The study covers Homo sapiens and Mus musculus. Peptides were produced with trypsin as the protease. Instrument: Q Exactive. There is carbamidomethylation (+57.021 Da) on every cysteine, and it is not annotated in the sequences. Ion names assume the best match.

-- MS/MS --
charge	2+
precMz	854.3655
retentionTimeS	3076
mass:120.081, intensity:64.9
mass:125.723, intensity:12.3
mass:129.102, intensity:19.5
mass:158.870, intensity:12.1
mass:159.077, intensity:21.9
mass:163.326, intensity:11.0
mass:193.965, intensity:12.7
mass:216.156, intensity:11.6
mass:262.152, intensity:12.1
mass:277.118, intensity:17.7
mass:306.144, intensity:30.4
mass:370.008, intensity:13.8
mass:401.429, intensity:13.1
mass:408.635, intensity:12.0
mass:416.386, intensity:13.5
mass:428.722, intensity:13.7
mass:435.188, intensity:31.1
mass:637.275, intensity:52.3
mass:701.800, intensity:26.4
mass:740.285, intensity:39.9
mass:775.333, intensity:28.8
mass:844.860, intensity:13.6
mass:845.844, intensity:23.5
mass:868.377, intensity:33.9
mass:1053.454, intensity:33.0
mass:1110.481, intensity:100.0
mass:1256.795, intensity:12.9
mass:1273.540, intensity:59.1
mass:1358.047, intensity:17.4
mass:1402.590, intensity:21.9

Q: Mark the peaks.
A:
ion	m/z
y2 +SR	262.152
y6	740.285
y7 +K	868.377
y9 +GQ	1053.454
y10 +G	1110.481
y11 +Y	1273.540
y11++	637.275
y12 +E	1402.590
y12++	701.800
y13++ +F	775.333
b2 +SA	159.077
b3 +F	306.144
b4 +E	435.188
precursor-NH3++	845.844
internal FE	277.118
Imm-F	120.081

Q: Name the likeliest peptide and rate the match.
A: SAFEYGGQKCSACSR (99%)

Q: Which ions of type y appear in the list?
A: y2, y6, y7, y9, y10, y11, y12 and y13.

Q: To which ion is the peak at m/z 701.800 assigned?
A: m/z 701.800 is identified as y12++, representing the last 12 residues (EYGGQKCSACSR), charge 2+.

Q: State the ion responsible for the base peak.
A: m/z 1110.481 is y10: the last 10 residues (GGQKCSACSR), charge 1+.